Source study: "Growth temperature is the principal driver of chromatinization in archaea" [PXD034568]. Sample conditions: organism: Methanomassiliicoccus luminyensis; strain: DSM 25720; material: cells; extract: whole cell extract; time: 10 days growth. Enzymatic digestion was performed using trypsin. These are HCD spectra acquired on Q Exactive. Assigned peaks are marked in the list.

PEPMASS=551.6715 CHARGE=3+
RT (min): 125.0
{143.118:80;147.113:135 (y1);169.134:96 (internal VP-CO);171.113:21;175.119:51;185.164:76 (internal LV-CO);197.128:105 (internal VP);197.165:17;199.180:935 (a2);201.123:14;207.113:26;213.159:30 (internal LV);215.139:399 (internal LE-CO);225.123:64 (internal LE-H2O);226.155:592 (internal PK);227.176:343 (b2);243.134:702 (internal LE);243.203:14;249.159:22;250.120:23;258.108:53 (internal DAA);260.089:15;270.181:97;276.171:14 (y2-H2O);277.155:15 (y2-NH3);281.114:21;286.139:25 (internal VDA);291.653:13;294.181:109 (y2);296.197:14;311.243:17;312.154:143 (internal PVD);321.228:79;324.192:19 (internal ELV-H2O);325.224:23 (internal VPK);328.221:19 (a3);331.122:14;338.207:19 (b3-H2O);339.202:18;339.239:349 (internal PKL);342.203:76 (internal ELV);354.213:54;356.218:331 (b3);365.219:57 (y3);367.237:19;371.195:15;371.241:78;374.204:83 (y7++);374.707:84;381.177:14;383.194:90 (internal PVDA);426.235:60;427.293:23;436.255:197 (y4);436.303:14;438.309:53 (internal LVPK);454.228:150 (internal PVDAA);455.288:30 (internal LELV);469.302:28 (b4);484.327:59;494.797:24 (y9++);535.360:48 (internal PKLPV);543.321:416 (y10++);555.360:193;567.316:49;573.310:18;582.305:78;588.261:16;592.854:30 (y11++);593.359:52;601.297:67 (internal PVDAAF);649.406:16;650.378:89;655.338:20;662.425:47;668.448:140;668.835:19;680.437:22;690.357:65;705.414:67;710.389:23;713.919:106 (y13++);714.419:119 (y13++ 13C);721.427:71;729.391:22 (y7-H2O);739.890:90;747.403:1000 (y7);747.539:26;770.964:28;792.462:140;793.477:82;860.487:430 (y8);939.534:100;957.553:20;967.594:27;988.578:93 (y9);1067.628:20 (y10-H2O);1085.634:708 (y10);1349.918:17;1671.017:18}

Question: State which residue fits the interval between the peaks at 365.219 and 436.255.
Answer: Between the peaks lies a gap of 71.036, matching alanine (A), for which the residue mass is 71.037.

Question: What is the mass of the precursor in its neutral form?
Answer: Using (m/z − 1.00728) × 3, the mass is 1651.993 Da.

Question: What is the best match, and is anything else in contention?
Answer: LLELVPKLPVDAAFK
Conf.: 99%
Close rivals: none found

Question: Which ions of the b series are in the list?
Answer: b2, b3 and b4.

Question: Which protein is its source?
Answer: Cell division protein FtsZ (ftsZ, R9T949, Methanomassiliicoccus intestinalis), residues 207 to 221 (other genes whose proteins hold it: 1).

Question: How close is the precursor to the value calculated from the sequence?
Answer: Calc. m/z 551.6710, error +0.8 ppm.

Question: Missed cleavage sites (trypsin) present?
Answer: Cleavage did not occur after K7; the total is 1.